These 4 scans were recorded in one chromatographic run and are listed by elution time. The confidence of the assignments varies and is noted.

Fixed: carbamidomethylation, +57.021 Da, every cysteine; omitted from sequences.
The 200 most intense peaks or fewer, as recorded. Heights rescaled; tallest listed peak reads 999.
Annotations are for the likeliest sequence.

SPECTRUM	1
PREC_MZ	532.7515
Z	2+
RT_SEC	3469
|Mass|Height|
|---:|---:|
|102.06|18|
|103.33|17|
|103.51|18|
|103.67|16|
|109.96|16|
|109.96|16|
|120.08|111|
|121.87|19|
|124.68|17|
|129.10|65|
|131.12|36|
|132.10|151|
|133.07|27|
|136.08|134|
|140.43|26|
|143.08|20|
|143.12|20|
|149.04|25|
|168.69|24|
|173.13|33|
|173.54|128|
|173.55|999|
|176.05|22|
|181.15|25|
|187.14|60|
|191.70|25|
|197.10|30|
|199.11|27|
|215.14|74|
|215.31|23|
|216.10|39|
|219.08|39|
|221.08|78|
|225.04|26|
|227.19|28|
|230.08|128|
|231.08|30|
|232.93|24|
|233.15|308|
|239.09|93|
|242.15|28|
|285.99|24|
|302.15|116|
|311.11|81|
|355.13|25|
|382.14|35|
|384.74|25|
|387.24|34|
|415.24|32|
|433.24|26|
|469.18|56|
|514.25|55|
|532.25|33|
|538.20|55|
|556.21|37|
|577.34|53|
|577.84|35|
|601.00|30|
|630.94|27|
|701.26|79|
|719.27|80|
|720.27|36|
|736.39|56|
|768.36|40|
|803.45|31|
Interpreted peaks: 132.10: y1 | 233.15: y2 | 311.11: b2 | 382.14: b3 | 469.18: b4 | 556.21: b5 | 719.27: b6 | 215.14: y2-H2O | 736.39: y7-H2O | 538.20: b5-H2O | 701.26: b6-H2O | 768.36: b7-CH4SO | 136.08: imm Y | 720.27: b6 isotope
Proposed peptide: YM(ox)ASSYLTL [secure]
PTMs: oxidation on M2
Theoretical neutral mass: 1063.4896 Da

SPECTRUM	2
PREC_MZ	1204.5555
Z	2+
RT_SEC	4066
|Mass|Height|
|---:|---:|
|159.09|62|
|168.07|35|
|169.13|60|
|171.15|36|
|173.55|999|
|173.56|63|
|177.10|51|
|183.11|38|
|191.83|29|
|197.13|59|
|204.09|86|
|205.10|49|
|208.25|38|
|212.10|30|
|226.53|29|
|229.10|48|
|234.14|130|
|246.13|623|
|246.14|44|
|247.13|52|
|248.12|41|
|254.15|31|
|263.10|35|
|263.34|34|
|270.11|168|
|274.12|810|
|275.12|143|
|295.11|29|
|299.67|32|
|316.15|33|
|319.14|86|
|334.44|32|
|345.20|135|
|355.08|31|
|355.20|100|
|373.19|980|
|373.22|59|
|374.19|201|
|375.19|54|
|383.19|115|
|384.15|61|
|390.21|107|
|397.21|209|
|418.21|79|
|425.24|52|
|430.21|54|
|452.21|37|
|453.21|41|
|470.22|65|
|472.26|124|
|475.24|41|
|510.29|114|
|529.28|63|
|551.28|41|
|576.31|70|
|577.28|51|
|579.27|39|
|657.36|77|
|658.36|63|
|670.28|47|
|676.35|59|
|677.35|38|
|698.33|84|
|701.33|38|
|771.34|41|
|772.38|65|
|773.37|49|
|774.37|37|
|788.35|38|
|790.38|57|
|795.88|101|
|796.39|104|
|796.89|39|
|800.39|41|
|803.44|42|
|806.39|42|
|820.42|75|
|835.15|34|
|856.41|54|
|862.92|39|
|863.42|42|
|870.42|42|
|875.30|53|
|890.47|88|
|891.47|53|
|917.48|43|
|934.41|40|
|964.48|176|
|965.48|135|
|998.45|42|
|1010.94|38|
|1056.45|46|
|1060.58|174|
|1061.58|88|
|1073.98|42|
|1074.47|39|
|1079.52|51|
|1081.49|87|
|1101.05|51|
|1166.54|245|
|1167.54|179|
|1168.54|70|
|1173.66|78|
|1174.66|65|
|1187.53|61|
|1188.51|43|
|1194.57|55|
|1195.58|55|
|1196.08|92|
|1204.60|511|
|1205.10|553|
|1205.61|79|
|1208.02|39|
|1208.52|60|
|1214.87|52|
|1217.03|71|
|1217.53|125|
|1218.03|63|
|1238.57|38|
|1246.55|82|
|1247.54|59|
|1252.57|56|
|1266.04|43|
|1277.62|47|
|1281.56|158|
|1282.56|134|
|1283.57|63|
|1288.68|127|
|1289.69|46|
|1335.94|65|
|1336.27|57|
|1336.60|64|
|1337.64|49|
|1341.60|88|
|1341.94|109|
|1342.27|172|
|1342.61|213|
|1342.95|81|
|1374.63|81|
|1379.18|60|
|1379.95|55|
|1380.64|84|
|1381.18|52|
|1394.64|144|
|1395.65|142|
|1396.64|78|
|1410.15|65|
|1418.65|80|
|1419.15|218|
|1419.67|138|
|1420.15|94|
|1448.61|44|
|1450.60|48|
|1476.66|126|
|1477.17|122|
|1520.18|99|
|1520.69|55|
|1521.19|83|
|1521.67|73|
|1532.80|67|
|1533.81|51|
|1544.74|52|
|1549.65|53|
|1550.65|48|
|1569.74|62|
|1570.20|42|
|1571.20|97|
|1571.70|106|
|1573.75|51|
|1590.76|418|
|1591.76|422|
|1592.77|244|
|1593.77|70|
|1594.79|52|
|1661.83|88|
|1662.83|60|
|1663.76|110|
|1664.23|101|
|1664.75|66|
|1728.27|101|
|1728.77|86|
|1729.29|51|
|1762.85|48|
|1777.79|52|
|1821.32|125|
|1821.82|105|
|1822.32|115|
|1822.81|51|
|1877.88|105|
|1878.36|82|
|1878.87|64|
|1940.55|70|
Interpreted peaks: 390.21: y3 | 576.31: y5 | 803.44: y7 | 890.47: y8 | 1060.58: y10 | 1173.66: y11 | 1288.68: y12 | 1532.80: y14 | 1661.83: y15 | 295.11: b2 | 875.30: b6 | 373.19: y3-NH3 | 472.26: y4-NH3 | 374.19: y3-NH3 isotope | 1061.58: y10 isotope | 1174.66: y11 isotope | 1289.69: y12 isotope | 1533.81: y14 isotope | 1662.83: y15 isotope
Proposed peptide: MYYCQELMDLGLSNLSVTNR with an M+1 precursor [favoured]

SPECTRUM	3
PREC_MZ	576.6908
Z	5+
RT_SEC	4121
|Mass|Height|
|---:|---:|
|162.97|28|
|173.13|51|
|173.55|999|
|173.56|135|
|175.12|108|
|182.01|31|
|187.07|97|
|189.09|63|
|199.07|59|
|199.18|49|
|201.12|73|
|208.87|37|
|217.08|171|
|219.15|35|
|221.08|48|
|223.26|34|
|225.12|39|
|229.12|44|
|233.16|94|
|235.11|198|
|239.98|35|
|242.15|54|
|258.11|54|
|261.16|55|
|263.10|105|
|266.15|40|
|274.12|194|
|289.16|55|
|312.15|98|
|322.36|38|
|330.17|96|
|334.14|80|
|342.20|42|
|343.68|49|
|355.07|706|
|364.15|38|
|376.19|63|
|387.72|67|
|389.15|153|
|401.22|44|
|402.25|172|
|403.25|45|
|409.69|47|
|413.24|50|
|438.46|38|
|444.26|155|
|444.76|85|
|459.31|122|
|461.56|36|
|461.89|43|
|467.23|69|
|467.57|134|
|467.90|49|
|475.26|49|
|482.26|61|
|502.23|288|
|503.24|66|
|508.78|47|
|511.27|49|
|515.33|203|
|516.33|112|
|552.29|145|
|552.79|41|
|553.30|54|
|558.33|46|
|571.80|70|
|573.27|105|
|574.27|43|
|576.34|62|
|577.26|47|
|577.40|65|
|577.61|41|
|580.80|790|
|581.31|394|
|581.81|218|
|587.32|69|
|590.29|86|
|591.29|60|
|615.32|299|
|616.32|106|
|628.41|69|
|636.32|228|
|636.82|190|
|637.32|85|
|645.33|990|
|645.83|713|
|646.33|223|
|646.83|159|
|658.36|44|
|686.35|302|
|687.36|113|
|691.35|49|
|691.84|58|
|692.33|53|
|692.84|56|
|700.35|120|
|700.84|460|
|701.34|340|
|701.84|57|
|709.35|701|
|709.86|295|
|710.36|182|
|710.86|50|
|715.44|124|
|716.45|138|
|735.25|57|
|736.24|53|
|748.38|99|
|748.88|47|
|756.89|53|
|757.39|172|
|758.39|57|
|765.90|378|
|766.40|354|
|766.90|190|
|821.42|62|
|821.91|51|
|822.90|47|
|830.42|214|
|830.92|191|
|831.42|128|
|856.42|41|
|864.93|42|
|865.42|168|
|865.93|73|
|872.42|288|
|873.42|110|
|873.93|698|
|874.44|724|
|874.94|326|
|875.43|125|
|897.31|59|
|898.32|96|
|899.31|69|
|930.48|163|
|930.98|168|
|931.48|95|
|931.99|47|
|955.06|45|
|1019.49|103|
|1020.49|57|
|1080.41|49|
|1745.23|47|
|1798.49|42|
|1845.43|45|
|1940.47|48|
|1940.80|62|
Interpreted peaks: 175.12: y1 | 459.31: y3 | 387.72: y6^2+ | 444.26: y7^2+ | 508.78: y8^2+ | 552.29: y9^2+ | 580.80: y10^2+ | 645.33: y11^2+ | 709.35: y12^2+ | 765.90: y13^2+ | 830.42: y14^2+ | 873.93: y15^2+ | 930.48: y16^2+ | 274.12: b2 | 502.23: b4 | 615.32: b5 | 686.35: b6 | 757.39: b7 | 872.42: b8 | 1019.49: b9 | 343.68: y5-NH3^2+ | 571.80: y10-H2O^2+ | 636.32: y11-H2O^2+ | 700.35: y12-H2O^2+ | 700.84: y12-NH3^2+ | 756.89: y13-H2O^2+ | 821.42: y14-H2O^2+ | 864.93: y15-H2O^2+ | 865.42: y15-NH3^2+ | 587.32: a5 | 658.36: a6 | 173.13: internal-LS-CO | 187.07: internal-AD | 189.09: internal-SE-CO | 199.07: internal-SE-H2O | 201.12: internal-LS | 217.08: internal-SE | 229.12: internal-LD | 233.16: internal-FL-CO | 235.11: internal-DF-CO | 242.15: internal-LQ | 258.11: internal-QE | 261.16: internal-FL | 263.10: internal-DF | 312.15: internal-LSE-H2O | 330.17: internal-LSE | 334.14: internal-ADF | 342.20: internal-LDL | 376.19: internal-DFL | 389.15: internal-CLD | 413.24: internal-LDLA | 444.76: y7^2+ isotope | 503.24: b4 isotope | 552.79: y9^2+ isotope | 553.30: y9^2+ 2nd isotope | 581.31: y10^2+ isotope | 581.81: y10^2+ 2nd isotope | 616.32: b5 isotope | 636.82: y11-H2O^2+ isotope | 637.32: y11-H2O^2+ 2nd isotope | 645.83: y11^2+ isotope | 646.33: y11^2+ 2nd isotope | 646.83: y11^2+ 3rd isotope | 687.36: b6 isotope | 701.34: y12-NH3^2+ isotope | 701.84: y12-NH3^2+ 2nd isotope | 709.86: y12^2+ isotope | 710.36: y12^2+ 2nd isotope | 710.86: y12^2+ 3rd isotope | 758.39: b7 isotope | 766.40: y13^2+ isotope | 766.90: y13^2+ 2nd isotope | 830.92: y14^2+ isotope | 831.42: y14^2+ 2nd isotope | 865.93: y15-NH3^2+ isotope | 873.42: b8 isotope | 874.44: y15^2+ isotope | 874.94: y15^2+ 2nd isotope | 875.43: y15^2+ 3rd isotope | 930.98: y16^2+ isotope | 931.48: y16^2+ 2nd isotope | 931.99: y16^2+ 3rd isotope | 1020.49: b9 isotope
Proposed peptide: LCLDLAADFLSELQEGSELAEDKRR with an M+1 precursor [secure]
PTMs: only the fixed ones
Theoretical neutral mass: 2877.4178 Da

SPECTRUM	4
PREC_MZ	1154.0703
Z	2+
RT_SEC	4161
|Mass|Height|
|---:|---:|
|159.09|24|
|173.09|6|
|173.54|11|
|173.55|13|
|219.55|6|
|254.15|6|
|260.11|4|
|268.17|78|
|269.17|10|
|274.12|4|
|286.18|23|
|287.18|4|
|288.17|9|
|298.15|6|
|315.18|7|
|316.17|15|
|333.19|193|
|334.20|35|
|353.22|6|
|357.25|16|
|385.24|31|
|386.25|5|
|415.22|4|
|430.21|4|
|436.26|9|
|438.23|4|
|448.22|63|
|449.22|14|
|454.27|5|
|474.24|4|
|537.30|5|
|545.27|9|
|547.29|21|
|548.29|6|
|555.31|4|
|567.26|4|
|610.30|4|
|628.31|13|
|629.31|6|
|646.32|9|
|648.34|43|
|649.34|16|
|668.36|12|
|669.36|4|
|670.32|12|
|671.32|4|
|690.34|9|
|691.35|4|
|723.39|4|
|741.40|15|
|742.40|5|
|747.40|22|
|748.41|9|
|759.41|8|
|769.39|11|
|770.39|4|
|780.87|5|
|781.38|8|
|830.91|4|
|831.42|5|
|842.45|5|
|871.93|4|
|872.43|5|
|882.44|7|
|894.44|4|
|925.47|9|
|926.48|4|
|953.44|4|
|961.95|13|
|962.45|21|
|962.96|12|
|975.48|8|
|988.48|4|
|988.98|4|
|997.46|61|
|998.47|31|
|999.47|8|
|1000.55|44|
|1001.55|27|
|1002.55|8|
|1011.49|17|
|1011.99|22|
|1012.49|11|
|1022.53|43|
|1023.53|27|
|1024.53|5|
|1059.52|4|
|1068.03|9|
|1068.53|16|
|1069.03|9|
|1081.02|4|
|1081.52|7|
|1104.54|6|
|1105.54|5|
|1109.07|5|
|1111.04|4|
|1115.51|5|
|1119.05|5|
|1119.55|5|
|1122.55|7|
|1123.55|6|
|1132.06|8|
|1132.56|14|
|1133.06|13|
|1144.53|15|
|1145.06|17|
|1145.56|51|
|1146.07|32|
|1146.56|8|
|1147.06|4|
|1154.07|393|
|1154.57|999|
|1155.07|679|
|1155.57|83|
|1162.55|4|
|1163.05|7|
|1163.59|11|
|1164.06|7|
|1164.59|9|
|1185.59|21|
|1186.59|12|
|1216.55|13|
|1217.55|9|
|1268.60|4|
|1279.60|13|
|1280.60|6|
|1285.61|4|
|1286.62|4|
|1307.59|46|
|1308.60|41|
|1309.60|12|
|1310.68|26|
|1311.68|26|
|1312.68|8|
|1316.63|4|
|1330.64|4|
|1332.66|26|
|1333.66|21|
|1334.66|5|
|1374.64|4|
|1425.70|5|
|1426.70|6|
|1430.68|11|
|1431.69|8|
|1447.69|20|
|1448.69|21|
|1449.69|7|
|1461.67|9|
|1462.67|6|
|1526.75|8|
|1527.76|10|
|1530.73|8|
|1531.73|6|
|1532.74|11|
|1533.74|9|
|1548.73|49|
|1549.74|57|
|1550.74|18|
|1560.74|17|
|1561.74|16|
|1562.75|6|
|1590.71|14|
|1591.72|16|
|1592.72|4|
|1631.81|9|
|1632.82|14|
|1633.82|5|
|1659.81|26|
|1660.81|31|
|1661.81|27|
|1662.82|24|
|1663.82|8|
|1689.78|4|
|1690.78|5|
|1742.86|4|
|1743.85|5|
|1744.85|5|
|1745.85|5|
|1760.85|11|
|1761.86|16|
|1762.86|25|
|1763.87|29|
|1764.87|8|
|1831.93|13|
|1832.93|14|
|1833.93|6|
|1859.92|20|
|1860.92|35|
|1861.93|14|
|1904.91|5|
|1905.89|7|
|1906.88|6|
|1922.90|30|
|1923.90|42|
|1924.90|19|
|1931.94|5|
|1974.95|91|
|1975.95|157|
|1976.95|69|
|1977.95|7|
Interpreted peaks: 333.19: y2 | 448.22: y3 | 547.29: y4 | 648.34: y5 | 747.40: y6 | 1000.55: y9 | 1310.68: y11 | 1447.69: y12 | 1548.73: y13 | 1762.86: y15 | 1922.90: y16 | 961.95: y16^2+ | 1011.49: y17^2+ | 1068.03: y18^2+ | 173.09: b2 | 286.18: b3 | 385.24: b4 | 545.27: b5 | 646.32: b6 | 759.41: b7 | 997.46: b9 | 1144.53: b10 | 1307.59: b11 | 1461.67: b13 | 1560.74: b14 | 1659.81: b15 | 1760.85: b16 | 1859.92: b17 | 1974.95: b18 | 315.18: y2-H2O | 316.17: y2-NH3 | 430.21: y3-H2O | 1530.73: y13-H2O | 953.44: y16-NH3^2+ | 268.17: b3-H2O | 628.31: b6-H2O | 741.40: b7-H2O | 842.45: b8-H2O | 357.25: a4 | 1279.60: a11 | 1532.74: a14 | 1631.81: a15 | 1831.93: a17 | 1145.06: prec-H2O^2+ | 1145.56: prec-NH3^2+ | 1154.07: prec^2+ | 254.15: internal-PGV | 260.11: internal-VC | 353.22: internal-PGVV | 415.22: internal-VTVD | 454.27: internal-PGVVT | 474.24: internal-TLVC | 159.09: imm W | 269.17: b3-H2O isotope | 287.18: b3 isotope | 334.20: y2 isotope | 386.25: b4 isotope | 449.22: y3 isotope | 548.29: y4 isotope | 629.31: b6-H2O isotope | 649.34: y5 isotope | 742.40: b7-H2O isotope | 748.41: y6 isotope | 962.45: y16^2+ isotope | 962.96: y16^2+ 2nd isotope | 998.47: b9 isotope | 999.47: b9 2nd isotope | 1001.55: y9 isotope | 1002.55: y9 2nd isotope | 1011.99: y17^2+ isotope | 1012.49: y17^2+ 2nd isotope | 1068.53: y18^2+ isotope | 1069.03: y18^2+ 2nd isotope | 1146.07: prec-NH3^2+ isotope | 1146.56: prec-NH3^2+ 2nd isotope | 1147.06: prec-NH3^2+ 3rd isotope | 1154.57: prec^2+ isotope | 1155.07: prec^2+ 2nd isotope | 1155.57: prec^2+ 3rd isotope | 1280.60: a11 isotope | 1308.60: b11 isotope | 1309.60: b11 2nd isotope | 1311.68: y11 isotope | 1312.68: y11 2nd isotope | 1448.69: y12 isotope | 1449.69: y12 2nd isotope | 1462.67: b13 isotope | 1531.73: y13-H2O isotope | 1533.74: a14 isotope | 1549.74: y13 isotope | 1550.74: y13 2nd isotope | 1561.74: b14 isotope | 1562.75: b14 2nd isotope | 1632.82: a15 isotope | 1633.82: a15 2nd isotope | 1660.81: b15 isotope | 1661.81: b15 2nd isotope | 1662.82: b15 3rd isotope | 1761.86: b16 isotope | 1763.87: y15 isotope | 1764.87: y15 2nd isotope | 1832.93: a17 isotope | 1833.93: a17 2nd isotope | 1860.92: b17 isotope | 1861.93: b17 2nd isotope | 1923.90: y16 isotope | 1924.90: y16 2nd isotope | 1975.95: b18 isotope | 1976.95: b18 2nd isotope | 1977.95: b18 3rd isotope
Proposed peptide: ATLVCTITDFYPGVVTVDWK and a sodium ion in place of a proton (+21.982 Da), position not fixed by the fragments [probable]

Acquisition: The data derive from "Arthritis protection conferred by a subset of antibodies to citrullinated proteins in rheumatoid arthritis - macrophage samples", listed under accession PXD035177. Sample from Mus musculus. The sample: material: macrophage protein extract; treatment: LPS stimulation overnight; dose: 500 ng/ml LPS; extract: immunoprecipitation with biotinylated monoclonal antibody. Enzymatic digestion was performed using trypsin. Mass spectrometer Orbitrap Fusion Lumos, fragmentation HCD.